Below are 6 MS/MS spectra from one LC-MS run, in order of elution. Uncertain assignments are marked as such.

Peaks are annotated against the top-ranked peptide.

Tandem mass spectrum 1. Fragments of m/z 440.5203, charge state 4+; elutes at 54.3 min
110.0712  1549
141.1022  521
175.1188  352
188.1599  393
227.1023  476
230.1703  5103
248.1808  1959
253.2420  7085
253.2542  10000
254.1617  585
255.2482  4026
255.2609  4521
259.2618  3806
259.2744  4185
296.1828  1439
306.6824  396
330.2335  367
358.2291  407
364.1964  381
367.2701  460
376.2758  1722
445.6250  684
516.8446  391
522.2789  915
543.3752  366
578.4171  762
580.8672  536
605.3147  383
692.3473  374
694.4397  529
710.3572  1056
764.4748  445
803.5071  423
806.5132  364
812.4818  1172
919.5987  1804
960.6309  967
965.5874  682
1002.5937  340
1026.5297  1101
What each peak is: 230.1703 -> cleaved tag, 296.1828 -> b2-NH3, 364.1964 -> b6++, 367.2701 -> y2++, 376.2758 -> y1, 516.8446 -> y5++, 522.2789 -> b4-NH3, 710.3572 -> b6-NH3, 919.5987 -> y4, 1026.5297 -> b9
Possible sequences:
- RRPETSLADK(tmt)K(tmt) 0.70

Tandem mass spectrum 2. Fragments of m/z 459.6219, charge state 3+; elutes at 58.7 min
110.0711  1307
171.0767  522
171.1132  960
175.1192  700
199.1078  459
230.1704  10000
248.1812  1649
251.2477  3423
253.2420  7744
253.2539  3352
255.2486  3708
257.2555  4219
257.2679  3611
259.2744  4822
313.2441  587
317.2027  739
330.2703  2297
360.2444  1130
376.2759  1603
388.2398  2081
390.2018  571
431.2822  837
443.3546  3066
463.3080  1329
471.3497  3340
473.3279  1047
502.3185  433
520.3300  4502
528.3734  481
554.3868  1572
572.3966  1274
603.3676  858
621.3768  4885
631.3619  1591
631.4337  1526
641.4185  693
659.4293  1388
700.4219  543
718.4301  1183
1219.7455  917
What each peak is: 230.1704 -> cleaved tag, 330.2703 -> a1, 376.2759 -> y1, 443.3546 -> a2, 463.3080 -> y2, 471.3497 -> b2, 502.3185 -> y3-H2O, 520.3300 -> y3, 554.3868 -> b3-H2O, 572.3966 -> b3, 603.3676 -> y4-H2O, 621.3768 -> y4, 631.4337 -> a4, 641.4185 -> b4-H2O, 659.4293 -> b4, 700.4219 -> y5-H2O, 718.4301 -> y5
Possible sequences:
- K(tmt)LTSPTGSK(tmt) 0.80
- (tmt)-KLTSPTGSK(tmt) 0.20

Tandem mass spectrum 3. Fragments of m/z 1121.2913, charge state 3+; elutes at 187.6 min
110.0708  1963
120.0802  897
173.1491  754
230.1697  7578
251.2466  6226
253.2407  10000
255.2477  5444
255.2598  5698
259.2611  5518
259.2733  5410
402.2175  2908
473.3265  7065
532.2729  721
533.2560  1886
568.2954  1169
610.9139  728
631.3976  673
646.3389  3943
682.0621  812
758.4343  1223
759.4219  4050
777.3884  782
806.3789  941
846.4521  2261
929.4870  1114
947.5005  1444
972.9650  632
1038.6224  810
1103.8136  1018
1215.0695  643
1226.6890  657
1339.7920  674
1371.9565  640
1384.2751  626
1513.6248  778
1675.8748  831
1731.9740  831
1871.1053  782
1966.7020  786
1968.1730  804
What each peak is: 230.1697 -> cleaved tag, 402.2175 -> b2, 473.3265 -> y2, 533.2560 -> b3, 568.2954 -> y8++, 646.3389 -> b4, 758.4343 -> y5, 759.4219 -> b5, 846.4521 -> b6, 929.4870 -> b7-H2O, 947.5005 -> b7
Possible sequences:
- (tmt)-GN(deam)MLLSTPILEDIK(tmt)IEYDVNGNPK(tmt) 0.90
Monoisotopic mass: 3360.8459 Da
Order taken from the database: G1-N2, P8-E16, Y17-V19, N20-N22, P23-K24

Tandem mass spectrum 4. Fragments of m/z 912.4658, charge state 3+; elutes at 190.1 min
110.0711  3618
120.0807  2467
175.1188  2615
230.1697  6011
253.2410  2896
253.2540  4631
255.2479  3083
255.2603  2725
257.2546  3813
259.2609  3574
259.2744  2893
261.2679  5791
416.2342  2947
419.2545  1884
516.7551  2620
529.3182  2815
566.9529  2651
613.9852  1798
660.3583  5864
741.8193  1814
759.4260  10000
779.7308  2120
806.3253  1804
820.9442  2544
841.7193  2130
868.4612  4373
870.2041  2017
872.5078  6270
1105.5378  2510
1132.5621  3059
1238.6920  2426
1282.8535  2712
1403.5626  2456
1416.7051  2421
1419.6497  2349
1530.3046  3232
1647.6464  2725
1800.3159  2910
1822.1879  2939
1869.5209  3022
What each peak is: 175.1188 -> y1, 230.1697 -> cleaved tag, 416.2342 -> b2, 529.3182 -> b3, 660.3583 -> b4, 759.4260 -> b5, 868.4612 -> y9, 872.5078 -> b6, 1416.7051 -> b11-NH3
Possible sequences:
- (tmt)-ADLMVLMTDVN(deam)GIYTGPPGQIGSR 0.90
Monoisotopic mass: 2734.3873 Da
Order taken from the database: A1-D2, M7-T15, G16-S23

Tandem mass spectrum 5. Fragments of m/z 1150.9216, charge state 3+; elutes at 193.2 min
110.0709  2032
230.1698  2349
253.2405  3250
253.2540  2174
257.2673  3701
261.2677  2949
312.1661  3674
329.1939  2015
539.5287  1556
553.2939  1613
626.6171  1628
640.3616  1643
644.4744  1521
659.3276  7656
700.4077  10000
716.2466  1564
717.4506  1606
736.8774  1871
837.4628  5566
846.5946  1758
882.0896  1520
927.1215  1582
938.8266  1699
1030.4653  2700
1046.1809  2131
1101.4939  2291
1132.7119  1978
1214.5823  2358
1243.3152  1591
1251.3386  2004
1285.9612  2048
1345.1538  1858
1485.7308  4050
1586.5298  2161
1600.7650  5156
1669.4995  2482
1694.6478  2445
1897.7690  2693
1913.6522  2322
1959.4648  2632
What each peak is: 110.0709 -> imm(H), 230.1698 -> cleaved tag, 312.1661 -> y3-NH3, 329.1939 -> y3, 553.2939 -> b8-H2O++, 659.3276 -> y6, 700.4077 -> b4, 837.4628 -> b5, 1030.4653 -> y10, 1101.4939 -> y11, 1214.5823 -> y12, 1485.7308 -> y15, 1600.7650 -> y16
Possible sequences:
- (tmt)-ELIDHQGTAILDALMN(deam)GTLLAGQADLGC(cam)PGR 0.90
Monoisotopic mass: 3449.7486 Da
Order taken from the database: E1-D4, Q6-M15, G17-L19, G22-D25, L26-C28, P29-R31

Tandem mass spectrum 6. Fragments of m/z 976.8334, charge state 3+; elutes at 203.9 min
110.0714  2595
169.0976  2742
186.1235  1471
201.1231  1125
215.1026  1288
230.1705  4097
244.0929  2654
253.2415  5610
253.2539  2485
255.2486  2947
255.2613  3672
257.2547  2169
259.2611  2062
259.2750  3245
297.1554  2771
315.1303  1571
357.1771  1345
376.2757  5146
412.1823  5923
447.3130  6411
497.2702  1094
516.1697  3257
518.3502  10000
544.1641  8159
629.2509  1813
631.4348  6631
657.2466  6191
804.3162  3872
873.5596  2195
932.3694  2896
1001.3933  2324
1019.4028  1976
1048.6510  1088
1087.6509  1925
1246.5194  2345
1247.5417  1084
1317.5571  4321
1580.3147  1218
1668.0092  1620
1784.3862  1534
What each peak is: 110.0714 -> imm(H), 169.0976 -> int. AP, 201.1231 -> int. SI, 215.1026 -> int. VD, 230.1705 -> cleaved tag, 244.0929 -> int. QD, 297.1554 -> int. PAQ, 315.1303 -> int. AQD, 357.1771 -> int. QDI, 376.2757 -> y1, 412.1823 -> int. PAQD, 447.3130 -> y2, 516.1697 -> a4, 518.3502 -> y3, 544.1641 -> b4, 629.2509 -> a5, 631.4348 -> y4, 657.2466 -> b5, 804.3162 -> b6, 873.5596 -> y6, 932.3694 -> b7, 1001.3933 -> b8-H2O, 1019.4028 -> b8, 1087.6509 -> y8, 1246.5194 -> b10, 1317.5571 -> b11
Possible sequences:
- C(cam)DMHIFQSINAPAQDIVDELLAAK(tmt) 0.99
Monoisotopic mass: 2927.4724 Da
Order taken from the database: C1-H4, I9-N10, P12-I16, V17-D18, E19-L20

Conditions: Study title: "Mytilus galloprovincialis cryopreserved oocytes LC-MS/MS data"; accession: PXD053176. The analysed material came from Mytilus galloprovincialis. Recorded for this sample: material: oocytes; multiplexed conditions: seawater control, DMSO 1.5 M, ethylene glycol 1.5 M, each cryoprotectant with flash freezing or monitored slow freezing; fraction: 5. Digested with trypsin. MS used: LTQ Orbitrap Elite.